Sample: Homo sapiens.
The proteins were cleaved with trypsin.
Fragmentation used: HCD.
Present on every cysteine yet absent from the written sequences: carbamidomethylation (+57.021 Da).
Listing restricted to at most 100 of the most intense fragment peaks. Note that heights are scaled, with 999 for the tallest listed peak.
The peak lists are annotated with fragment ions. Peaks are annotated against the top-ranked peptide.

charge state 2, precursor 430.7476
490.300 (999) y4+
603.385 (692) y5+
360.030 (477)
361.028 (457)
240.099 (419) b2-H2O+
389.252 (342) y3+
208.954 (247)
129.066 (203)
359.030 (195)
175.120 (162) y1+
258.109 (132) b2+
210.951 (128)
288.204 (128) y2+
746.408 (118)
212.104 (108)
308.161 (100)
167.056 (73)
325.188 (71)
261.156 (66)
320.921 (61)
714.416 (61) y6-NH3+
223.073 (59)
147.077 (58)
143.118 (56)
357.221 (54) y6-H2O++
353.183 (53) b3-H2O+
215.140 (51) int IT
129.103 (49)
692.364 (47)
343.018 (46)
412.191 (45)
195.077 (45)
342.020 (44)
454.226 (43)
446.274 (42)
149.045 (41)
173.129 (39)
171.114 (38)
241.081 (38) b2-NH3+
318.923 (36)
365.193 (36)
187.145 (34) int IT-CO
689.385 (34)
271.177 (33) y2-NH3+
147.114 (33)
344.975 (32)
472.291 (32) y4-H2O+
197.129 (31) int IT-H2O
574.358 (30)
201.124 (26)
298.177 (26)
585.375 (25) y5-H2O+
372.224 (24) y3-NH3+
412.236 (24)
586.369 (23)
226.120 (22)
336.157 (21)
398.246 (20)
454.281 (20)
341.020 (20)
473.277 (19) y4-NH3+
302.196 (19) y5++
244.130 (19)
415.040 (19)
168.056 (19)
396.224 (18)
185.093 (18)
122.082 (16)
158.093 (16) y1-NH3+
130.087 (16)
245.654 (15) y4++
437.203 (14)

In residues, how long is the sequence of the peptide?
Residue count: 7.

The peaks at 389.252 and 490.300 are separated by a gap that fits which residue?
They sit 101.048 apart, and that matches threonine (T) (residue mass 101.048).

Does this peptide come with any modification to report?
None.

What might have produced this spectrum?
EQITTLR (99%)